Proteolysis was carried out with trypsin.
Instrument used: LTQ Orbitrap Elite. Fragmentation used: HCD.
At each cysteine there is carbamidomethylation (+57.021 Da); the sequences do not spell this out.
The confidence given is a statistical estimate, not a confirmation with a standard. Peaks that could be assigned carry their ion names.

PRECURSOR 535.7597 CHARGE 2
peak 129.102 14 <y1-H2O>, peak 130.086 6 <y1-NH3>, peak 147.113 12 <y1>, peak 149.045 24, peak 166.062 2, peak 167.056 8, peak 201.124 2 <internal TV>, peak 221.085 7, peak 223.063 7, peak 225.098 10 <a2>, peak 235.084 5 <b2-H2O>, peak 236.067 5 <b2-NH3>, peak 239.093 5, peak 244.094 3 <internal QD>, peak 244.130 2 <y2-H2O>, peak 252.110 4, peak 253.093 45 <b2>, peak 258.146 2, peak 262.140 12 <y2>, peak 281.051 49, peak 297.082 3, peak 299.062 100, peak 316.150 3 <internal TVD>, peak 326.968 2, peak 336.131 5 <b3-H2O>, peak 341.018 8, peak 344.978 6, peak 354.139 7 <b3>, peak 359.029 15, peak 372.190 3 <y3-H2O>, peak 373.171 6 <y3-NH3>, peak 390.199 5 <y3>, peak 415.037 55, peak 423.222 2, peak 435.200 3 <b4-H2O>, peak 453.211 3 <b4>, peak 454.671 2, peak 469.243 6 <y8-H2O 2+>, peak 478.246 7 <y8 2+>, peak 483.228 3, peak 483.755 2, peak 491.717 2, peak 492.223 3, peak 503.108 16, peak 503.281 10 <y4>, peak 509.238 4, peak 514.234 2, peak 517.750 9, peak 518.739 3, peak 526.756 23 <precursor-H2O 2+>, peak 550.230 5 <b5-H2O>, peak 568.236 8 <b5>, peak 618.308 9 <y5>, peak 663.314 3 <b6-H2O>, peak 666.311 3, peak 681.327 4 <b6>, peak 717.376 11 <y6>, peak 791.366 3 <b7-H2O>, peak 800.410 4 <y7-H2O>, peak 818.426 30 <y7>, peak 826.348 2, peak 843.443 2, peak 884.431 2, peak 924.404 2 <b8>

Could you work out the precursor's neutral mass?
(m/z − 1.00728) × 2 = 1069.505 Da.

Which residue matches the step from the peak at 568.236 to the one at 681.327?
The difference is 113.091, which corresponds to leucine or isoleucine (L/I), residue mass 113.084.

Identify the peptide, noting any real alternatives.
N(deam)HTVDIQDK (0.99)

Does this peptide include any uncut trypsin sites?
No missed cleavages.

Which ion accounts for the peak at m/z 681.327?
m/z 681.327 is labelled b6, which refers to the first 6 residues (NHTVDI), charge 1+.

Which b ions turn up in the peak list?
b2, b3, b4, b5, b6 and b8.

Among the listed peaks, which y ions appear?
y1, y2, y3, y4, y5, y6, y7 and y8.